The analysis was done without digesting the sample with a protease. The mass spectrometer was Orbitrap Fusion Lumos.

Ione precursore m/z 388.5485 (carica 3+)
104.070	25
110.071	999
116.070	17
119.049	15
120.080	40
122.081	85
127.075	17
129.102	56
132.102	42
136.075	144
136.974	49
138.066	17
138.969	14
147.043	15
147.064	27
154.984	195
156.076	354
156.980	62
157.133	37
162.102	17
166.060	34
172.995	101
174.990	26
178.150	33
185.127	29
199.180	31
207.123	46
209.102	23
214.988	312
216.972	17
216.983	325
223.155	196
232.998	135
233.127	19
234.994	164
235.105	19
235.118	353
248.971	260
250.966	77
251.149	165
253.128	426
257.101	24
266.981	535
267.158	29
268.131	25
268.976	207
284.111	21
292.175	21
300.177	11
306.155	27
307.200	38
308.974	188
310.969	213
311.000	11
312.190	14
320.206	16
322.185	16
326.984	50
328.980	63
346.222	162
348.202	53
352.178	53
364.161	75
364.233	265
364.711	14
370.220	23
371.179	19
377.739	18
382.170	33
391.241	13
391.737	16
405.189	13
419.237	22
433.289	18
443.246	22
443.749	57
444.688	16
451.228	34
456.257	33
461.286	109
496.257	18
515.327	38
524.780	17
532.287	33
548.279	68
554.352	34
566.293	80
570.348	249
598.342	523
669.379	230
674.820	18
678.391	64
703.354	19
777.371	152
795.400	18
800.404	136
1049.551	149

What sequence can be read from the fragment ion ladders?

The precursor has m/z 388.5485 and charge 3+, which gives a neutral mass of 1162.624 Da.

Here is the y series, read from the C-terminus and starting from water plus a proton (19.018):
y1 156.076: +137.058 = H
y2 253.128: +97.052 = P
y3 382.170: +129.042 = E
y5 566.293: +184.123 = possibly A + L/I (order not shown)
y6 703.354: +137.061 = H
y7 800.404: +97.050 = P
Last y ion to whole peptide (MH+): 363.23 = a stretch that the mass alone does not identify

From the N-terminus, the b series, with one proton (1.007) as its origin:
b2 251.149: +250.142 = possibly H + L/I (order not shown)
b3 364.233: +113.084 = L/I
b4 461.286: +97.053 = P
b5 598.342: +137.056 = H
b6 669.379: +71.037 = A

Across the two ladders, b 669.379 to the complement of y 382.170: 113.09 = L/I

Together the steps give [250.142]LPHALEPH, with each open stretch written as its mass. Each L may be isoleucine.

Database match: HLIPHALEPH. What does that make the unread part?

HL weighs 250.143, for the gap of 250.142.
The peptide's calculated mass is 1162.625 Da.

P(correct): 0.99
Peak assignments:
110.07	imm. H
138.07	y1-H2O
156.08	y1
157.13	int. AL-CO
185.13	int. AL
209.10	int. HA
223.16	a2
235.12	y2-H2O
251.15	b2
253.13	y2
306.16	int. PHA
322.19	int. HAL
346.22	b3-H2O
348.20	int. IPH
352.18	y6²⁺
364.16	y3-H2O
364.23	b3
382.17	y3
391.74	b7²⁺
419.24	int. IPHA
433.29	a4
451.23	int. HALE
456.26	b8²⁺
461.29	b4
548.28	y5-H2O
566.29	y5
570.35	a5
598.34	b5
669.38	b6
703.35	y6
800.40	y7